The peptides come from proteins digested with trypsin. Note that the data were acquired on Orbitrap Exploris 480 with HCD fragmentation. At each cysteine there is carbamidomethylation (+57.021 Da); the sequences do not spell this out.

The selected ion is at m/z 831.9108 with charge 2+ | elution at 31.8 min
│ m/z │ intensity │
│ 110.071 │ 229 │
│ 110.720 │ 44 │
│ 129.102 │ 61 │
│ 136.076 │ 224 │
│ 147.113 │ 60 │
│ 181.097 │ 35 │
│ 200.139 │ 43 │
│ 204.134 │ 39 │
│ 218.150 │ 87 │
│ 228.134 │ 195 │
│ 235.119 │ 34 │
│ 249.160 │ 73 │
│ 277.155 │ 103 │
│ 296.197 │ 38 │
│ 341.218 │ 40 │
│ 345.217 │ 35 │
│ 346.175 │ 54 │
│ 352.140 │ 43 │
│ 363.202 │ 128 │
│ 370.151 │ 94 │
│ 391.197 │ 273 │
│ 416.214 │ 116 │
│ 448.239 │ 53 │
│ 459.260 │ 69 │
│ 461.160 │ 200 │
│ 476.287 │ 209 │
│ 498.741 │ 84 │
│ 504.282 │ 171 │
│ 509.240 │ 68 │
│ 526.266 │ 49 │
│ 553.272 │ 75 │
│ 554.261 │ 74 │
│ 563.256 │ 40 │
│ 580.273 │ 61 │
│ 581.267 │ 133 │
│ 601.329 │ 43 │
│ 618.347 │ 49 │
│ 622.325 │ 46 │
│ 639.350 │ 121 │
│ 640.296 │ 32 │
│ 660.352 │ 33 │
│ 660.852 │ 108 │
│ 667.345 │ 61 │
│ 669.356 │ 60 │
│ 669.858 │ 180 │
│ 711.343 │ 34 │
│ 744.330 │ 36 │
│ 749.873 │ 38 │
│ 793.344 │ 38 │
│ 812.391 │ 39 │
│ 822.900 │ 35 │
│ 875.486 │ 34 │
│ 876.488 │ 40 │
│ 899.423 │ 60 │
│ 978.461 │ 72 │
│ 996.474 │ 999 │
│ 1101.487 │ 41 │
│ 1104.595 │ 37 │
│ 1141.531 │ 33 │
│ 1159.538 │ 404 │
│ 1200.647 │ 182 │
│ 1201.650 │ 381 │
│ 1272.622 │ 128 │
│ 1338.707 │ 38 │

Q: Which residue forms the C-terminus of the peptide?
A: It is lysine (K).

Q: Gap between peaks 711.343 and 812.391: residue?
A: The residue matching the gap of 101.048 is threonine (T), residue mass 101.048.

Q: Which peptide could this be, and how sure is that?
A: GGIYLYPSTASHPDGK [high]

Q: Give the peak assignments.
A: y1 at 147.113, y2 at 204.134, y4 at 416.214, y5 at 553.272, y7 at 711.343, y8 at 812.391, y9 at 899.423, y10 at 996.474, y10(2+) at 498.741, y11 at 1159.538, y11(2+) at 580.273, y12 at 1272.622, b3 at 228.134, b4 at 391.197, b5 at 504.282, b6 at 667.345, y1-18 at 129.102, y10-18 at 978.461, y11-18 at 1141.531, a3 at 200.139, a4 at 363.202, a5 at 476.287, a6 at 639.350, prec-18(2+) at 822.900, internal-HP at 235.119, internal-IY-28 at 249.160, internal-IY at 277.155, internal-PSTASH at 581.267, imm. H at 110.071, imm. Y at 136.076

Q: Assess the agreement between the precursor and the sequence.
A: Taking 831.9097 as the calculated m/z, the error equals +1.3 ppm.

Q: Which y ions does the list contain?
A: y1, y2, y4, y5, y7, y8, y9, y10, y11 and y12.